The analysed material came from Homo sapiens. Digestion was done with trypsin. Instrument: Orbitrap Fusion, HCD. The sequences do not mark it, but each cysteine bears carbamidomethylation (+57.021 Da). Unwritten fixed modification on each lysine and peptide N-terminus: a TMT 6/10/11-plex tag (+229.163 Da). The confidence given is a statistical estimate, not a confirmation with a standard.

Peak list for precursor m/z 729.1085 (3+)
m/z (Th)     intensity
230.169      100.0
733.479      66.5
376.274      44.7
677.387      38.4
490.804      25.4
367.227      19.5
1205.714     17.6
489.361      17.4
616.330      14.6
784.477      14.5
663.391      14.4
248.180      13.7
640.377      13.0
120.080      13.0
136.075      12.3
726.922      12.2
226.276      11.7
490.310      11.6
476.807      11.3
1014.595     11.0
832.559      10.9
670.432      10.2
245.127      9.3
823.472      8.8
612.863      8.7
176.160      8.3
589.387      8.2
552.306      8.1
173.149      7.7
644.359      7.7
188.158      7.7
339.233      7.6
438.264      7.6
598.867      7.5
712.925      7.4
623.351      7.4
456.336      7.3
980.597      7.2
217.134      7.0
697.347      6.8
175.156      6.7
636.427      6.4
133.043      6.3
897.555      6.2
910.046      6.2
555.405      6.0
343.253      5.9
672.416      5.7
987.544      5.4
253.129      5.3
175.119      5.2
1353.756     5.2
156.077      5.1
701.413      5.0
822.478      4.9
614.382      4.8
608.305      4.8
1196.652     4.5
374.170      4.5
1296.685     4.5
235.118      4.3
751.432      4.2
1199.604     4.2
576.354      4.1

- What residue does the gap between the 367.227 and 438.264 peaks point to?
  Gap 71.037: alanine (A), residue mass 71.037.

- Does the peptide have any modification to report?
  No, nothing to report.

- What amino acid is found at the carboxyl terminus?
  Lysine [K].

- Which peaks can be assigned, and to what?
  {"376.274": "y1 +K", "489.361": "y2 +L", "636.427": "y3 +F", "733.479": "y4 +P", "832.559": "y5 +V", "1205.714": "y8 +PFE", "910.046": "y12^2+", "367.227": "b1 +H", "438.264": "b2 +A", "552.306": "b3 +N", "623.351": "b4 +A", "980.597": "b5 +K", "490.804": "b5^2+", "612.863": "b7^2+ +PF", "1353.756": "b8 +E", "677.387": "b8^2+", "726.922": "b9^2+ +V", "339.233": "a1", "217.134": "internal PF-CO", "245.127": "internal PF", "374.170": "internal PFE", "614.382": "internal ANAK", "120.080": "imm(F)", "230.169": "tag ion"}

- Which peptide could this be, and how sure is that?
  HANAKPFEVPFLK (prob. 0.99)